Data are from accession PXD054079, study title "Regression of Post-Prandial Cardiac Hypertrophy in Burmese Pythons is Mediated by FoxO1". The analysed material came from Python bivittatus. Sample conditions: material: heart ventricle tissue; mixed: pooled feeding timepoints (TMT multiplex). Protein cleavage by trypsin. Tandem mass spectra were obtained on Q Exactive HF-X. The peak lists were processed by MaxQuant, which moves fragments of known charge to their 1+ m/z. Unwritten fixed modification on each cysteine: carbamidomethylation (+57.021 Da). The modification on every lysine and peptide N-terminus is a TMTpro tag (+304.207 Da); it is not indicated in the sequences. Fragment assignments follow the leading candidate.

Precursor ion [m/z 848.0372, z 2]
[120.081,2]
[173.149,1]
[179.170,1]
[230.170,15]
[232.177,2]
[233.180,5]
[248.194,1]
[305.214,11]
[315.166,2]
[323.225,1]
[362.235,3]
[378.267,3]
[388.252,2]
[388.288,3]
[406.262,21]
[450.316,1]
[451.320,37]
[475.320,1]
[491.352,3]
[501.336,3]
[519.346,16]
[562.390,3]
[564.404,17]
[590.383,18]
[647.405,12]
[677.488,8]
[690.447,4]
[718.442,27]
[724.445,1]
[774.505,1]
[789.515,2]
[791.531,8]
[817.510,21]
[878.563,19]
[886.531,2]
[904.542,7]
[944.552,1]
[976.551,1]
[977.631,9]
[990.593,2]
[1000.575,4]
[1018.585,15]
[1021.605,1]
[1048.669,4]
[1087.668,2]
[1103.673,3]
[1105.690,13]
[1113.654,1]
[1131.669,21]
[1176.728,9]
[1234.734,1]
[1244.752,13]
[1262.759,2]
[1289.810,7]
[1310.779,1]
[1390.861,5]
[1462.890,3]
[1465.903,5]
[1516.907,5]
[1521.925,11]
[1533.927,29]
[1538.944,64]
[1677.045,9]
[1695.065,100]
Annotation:
  451.320 y1 +K
  564.404 y2 +L
  677.488 y3 +L
  791.531 y4 +N
  878.563 y5 +S
  977.631 y6 +V
  1048.669 y7 +A
  1105.690 y8 +G
  1176.728 y9 +A
  1289.810 y10 +L
  406.262 b1 +T
  519.346 b2 +L
  590.383 b3 +A
  647.405 b4 +G
  718.442 b5 +A
  817.510 b6 +V
  904.542 b7 +S
  1018.585 b8 +N
  1131.669 b9 +L
  1244.752 b10 +L
  774.505 y4-NH3
  501.336 b2-H2O
  886.531 b7-H2O
  1000.575 b8-H2O
  1113.654 b9-H2O
  378.267 a1
  491.352 a2
  562.390 a3
  690.447 a5
  789.515 a6
  990.593 a8
  1103.673 a9
  1695.065 precursor
  315.166 internal-SNL
  305.214 cleaved tag
Proposed peptides:
* TLAGAVSNLLK, probability 0.99
PTMs: only the fixed ones | Precursor mass error: +0.6 ppm | Matched intensity: 71% | Bonds covered: 10 of 10 | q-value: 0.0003 | Protein: Talin-2 isoform X1 (TLN2, A0A9F2NHH7) | Residues: 617-627 | Protein's organism: Python bivittatus | Precursor neutral mass: 1694.060 Da